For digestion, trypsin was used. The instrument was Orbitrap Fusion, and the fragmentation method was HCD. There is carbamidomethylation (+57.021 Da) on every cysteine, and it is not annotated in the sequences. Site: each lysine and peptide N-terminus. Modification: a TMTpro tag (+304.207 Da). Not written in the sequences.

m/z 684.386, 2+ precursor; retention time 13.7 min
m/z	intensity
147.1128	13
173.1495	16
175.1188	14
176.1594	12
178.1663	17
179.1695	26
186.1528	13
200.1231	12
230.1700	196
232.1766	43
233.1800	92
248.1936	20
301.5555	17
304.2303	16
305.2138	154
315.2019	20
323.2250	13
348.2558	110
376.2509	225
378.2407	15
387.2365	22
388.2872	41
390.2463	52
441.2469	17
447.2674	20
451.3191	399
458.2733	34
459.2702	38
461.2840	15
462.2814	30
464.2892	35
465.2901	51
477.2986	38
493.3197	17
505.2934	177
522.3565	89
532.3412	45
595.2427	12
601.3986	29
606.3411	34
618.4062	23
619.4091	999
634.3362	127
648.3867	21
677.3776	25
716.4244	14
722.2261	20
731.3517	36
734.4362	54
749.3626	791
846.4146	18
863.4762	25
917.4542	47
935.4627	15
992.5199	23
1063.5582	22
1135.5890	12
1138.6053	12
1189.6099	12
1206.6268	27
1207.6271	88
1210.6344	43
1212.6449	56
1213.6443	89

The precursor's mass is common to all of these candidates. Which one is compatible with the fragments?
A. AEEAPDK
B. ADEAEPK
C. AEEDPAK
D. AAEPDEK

C: AEEDPAK.

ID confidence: 0.99
Labelled peaks: 305.2138 -> whole tag; 348.2558 -> a1; 376.2509 -> b1; 451.3191 -> y1; 477.2986 -> a2; 505.2934 -> b2; 522.3565 -> y2; 601.3986 -> y3-18; 606.3411 -> a3; 619.4091 -> y3; 634.3362 -> b3; 716.4244 -> y4-18; 731.3517 -> b4-18; 734.4362 -> y4; 749.3626 -> b4; 846.4146 -> b5; 863.4762 -> y5; 917.4542 -> b6; 992.5199 -> y6